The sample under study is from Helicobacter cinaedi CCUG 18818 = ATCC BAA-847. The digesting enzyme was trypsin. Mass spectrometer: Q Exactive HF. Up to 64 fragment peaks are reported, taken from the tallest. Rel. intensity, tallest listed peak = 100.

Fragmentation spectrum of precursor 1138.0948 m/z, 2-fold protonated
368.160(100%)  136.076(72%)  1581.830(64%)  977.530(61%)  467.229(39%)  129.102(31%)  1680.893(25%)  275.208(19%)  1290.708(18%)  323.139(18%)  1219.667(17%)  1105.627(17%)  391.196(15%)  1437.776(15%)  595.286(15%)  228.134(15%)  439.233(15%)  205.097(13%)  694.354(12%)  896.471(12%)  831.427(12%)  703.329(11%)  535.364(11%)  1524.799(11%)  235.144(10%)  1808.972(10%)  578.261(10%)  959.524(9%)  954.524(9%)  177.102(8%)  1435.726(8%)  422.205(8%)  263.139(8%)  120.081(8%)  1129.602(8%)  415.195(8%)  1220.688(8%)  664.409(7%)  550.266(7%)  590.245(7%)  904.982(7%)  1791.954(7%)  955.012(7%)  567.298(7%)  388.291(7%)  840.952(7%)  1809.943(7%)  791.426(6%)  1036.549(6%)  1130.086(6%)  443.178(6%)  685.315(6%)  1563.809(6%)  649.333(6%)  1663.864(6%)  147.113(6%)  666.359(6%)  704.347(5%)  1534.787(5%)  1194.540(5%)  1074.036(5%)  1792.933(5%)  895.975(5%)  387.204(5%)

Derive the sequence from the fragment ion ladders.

From precursor m/z 1138.0948 and charge 2+, the neutral mass comes to 2274.175 Da.

y ladder as read from the C-terminus, with water plus a proton (19.018) as the base:
y1 147.113: +128.095 = K
y2 275.208: +128.095 = K
y3 388.291: +113.083 = L/I
y4 535.364: +147.073 = F
y5 664.409: +129.045 = E
y ion 977.530: +313.121 = a gap that this step does not resolve
y ion 1105.627: +128.097 = K
y ion 1219.667: +114.040 = N
y ion 1290.708: +71.041 = A
y ion 1437.776: +147.068 = F
y ion 1524.799: +87.023 = S
y ion 1581.830: +57.031 = G
y ion 1680.893: +99.063 = V
From the last y ion up to MH+: 594.29 = a gap that this step does not resolve

In the b series, reading runs from the N-terminus and begins at a proton (1.007):
b2 205.097: +204.090 = a gap that fits F + G (order open)
b3 368.160: +163.063 = Y
b4 467.229: +99.069 = V
b5 595.286: +128.057 = Q
b6 694.354: +99.068 = V

What the steps support is {204.090}YVQVGSFANK{313.121}EFLKK; they leave the rest open. L is written for L/I.

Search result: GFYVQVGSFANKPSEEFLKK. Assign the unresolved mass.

204.090: GF, 204.090 by calculation
313.121: PSE, 313.127 by calculation
Calculated mass 2274.168 Da; observed 2274.175 Da.

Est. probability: 99%
Fragment matches: 120.081 -> imm F, 129.102 -> y1-18, 136.076 -> imm Y, 147.113 -> y1, 177.102 -> a2, 205.097 -> b2, 228.134 -> internal-VQ, 235.144 -> internal-YV-28, 263.139 -> internal-YV, 275.208 -> y2, 368.160 -> b3, 388.291 -> y3, 391.196 -> internal-YVQ, 439.233 -> a4, 443.178 -> internal-PSEE, 467.229 -> b4, 535.364 -> y4, 578.261 -> b5-17, 590.245 -> internal-PSEEF, 595.286 -> b5, 664.409 -> y5, 666.359 -> a6, 694.354 -> b6, 703.329 -> internal-PSEEFL, 791.426 -> y14^2, 840.952 -> y15^2, 895.975 -> y16-18^2, 896.471 -> y16-17^2, 904.982 -> y16^2, 954.524 -> y17^2, 959.524 -> y8-18, 977.530 -> y8, 1105.627 -> y9, 1219.667 -> y10, 1290.708 -> y11, 1437.776 -> y12, 1524.799 -> y13, 1563.809 -> y14-18, 1581.830 -> y14, 1663.864 -> y15-17, 1680.893 -> y15, 1808.972 -> y16